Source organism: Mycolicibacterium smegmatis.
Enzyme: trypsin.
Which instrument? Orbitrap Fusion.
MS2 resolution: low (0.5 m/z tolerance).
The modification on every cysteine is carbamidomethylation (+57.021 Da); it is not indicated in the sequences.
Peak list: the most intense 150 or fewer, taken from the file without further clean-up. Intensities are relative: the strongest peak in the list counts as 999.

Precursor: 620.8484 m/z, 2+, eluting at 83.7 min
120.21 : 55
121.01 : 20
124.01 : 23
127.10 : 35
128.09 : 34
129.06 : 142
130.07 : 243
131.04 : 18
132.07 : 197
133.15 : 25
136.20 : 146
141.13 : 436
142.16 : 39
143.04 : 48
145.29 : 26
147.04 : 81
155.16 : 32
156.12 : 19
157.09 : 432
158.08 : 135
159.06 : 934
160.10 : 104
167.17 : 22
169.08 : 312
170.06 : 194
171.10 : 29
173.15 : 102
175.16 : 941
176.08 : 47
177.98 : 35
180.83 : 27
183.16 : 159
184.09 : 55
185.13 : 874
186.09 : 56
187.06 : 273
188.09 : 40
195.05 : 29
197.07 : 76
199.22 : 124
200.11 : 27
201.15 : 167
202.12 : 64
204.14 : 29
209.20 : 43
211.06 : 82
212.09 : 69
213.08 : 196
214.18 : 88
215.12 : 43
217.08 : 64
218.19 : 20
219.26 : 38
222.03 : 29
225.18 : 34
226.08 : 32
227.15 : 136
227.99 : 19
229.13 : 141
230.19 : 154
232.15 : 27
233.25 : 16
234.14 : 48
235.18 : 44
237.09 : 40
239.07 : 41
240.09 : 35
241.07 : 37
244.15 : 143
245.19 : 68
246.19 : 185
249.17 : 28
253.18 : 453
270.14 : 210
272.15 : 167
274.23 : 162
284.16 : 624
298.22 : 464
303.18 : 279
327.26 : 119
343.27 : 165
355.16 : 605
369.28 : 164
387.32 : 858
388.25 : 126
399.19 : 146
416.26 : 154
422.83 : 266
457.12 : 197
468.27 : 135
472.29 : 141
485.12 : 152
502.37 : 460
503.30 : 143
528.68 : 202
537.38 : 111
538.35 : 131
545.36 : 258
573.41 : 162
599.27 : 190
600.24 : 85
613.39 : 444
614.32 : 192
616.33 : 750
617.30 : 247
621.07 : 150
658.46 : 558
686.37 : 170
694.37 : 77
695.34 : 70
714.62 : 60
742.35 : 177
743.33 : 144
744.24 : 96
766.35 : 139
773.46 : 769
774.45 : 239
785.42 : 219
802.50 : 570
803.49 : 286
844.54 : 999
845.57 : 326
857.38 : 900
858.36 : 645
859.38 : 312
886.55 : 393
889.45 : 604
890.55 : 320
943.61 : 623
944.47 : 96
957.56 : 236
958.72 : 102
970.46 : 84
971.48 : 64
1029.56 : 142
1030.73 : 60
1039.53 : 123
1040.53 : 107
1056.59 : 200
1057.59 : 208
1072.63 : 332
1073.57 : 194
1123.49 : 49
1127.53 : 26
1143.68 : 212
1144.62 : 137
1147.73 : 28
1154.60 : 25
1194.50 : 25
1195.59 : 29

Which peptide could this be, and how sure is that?
PADAISIADVLR
Certainty: 0.99
Alternatives: -

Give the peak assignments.
141.13 a2 | 157.09 y1-18 | 169.08 b2 | 175.16 y1 | 284.16 b3 | 327.26 a4 | 355.16 b4 | 369.28 y3-18 | 387.32 y3 | 388.25 y3 iso1 | 468.27 b5 | 502.37 y4 | 503.30 y4 iso1 | 573.41 y5 | 686.37 y6 | 773.46 y7 | 774.45 y7 iso1 | 886.55 y8 | 957.56 y9 | 958.72 y9 iso1 | 1072.63 y10 | 1073.57 y10 iso1 | 1143.68 y11 | 1144.62 y11 iso1

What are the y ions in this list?
y1, y3, y4, y5, y6, y7, y8, y9, y10 and y11.

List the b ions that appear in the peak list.
b2, b3, b4 and b5.

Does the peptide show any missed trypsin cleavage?
Missed cleavages: none.

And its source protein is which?
Rrf2 family protein (Putative transcriptional regulator) (MSMEG_4974, A0R237), residues 70 to 81.